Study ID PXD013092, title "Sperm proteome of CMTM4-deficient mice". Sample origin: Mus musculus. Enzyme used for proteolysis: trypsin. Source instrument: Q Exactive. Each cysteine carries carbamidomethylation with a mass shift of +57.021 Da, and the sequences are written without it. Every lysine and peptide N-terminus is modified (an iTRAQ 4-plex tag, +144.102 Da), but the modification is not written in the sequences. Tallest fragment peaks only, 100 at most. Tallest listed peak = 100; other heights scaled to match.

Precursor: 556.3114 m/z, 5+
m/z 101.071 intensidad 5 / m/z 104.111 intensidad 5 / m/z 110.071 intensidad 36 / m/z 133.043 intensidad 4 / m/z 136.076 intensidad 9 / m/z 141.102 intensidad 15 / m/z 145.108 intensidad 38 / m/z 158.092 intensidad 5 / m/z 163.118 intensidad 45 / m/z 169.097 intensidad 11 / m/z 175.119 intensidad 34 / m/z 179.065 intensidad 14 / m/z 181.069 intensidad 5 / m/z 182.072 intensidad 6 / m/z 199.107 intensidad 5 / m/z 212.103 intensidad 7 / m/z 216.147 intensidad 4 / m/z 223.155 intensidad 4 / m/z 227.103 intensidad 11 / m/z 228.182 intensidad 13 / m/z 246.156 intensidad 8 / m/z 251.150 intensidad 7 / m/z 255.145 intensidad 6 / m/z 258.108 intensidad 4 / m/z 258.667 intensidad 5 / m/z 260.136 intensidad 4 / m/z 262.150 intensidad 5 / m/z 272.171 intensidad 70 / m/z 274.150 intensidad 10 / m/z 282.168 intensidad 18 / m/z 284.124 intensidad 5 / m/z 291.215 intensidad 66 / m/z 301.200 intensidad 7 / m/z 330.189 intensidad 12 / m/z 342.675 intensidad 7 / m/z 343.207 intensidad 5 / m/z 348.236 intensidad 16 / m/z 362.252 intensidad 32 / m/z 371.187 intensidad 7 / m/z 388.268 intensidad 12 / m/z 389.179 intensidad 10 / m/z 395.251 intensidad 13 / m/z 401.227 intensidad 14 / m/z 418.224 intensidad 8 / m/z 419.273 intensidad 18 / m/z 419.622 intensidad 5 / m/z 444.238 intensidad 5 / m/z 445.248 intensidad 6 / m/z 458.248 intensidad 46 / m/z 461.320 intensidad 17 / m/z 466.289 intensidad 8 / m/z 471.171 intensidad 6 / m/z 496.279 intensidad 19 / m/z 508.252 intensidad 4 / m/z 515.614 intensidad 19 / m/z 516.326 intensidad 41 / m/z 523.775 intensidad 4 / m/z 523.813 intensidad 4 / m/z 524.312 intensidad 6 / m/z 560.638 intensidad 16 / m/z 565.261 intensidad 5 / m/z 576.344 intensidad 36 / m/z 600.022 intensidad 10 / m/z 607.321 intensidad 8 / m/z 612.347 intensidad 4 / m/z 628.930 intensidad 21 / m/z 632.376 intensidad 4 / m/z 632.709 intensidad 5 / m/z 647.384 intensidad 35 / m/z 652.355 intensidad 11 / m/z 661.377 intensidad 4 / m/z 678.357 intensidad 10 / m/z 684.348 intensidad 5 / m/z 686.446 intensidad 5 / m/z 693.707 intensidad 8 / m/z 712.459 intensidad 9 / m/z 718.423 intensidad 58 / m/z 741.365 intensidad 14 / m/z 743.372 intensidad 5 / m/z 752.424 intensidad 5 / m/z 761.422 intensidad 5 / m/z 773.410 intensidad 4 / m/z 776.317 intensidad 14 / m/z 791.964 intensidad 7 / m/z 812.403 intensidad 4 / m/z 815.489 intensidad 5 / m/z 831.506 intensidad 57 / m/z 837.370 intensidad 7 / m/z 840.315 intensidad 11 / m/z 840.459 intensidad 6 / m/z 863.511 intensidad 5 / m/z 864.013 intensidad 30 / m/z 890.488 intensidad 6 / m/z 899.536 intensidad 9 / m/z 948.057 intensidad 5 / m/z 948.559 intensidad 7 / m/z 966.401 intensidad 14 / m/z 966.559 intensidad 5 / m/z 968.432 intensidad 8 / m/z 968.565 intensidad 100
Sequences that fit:
1. GQAGPEGAAPAPEEDKKPKPAR (99%)
PTMs: only the fixed ones
Molecular formula: C110[13C]12H201N33[15N]4O36
Monoisotopic mass: 2776.5319 Da
Precursor mass error: -4.1 ppm
Share of listed intensity explained: 25%
Cleavages seen: 16 of 21
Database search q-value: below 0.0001
Protein: Hypoxia up-regulated protein 1 (Hyou1, Q9JKR6)
Organism: Mus musculus
Neutral mass: 2776.521 Da
Peak labels:
101.071: immonium Q
145.108: whole tag
158.092: y1-NH3
175.119: y1
246.156: y2
258.108: EGA internal
284.124: GPE internal
330.189: b2
343.207: y3
401.227: b3
419.622: y7+++
458.248: b4
471.171: PEED internal
576.344: y11+++
600.022: y12+++
628.930: y7++
632.376: y13+++
632.709: y13+++ 13C
684.348: b6
686.446: y8++
712.459: y5
741.365: b7
743.372: PEEDK internal
812.403: b8
815.489: y10++
864.013: y11++
899.536: y12++
948.057: y13++
948.559: y13++ 13C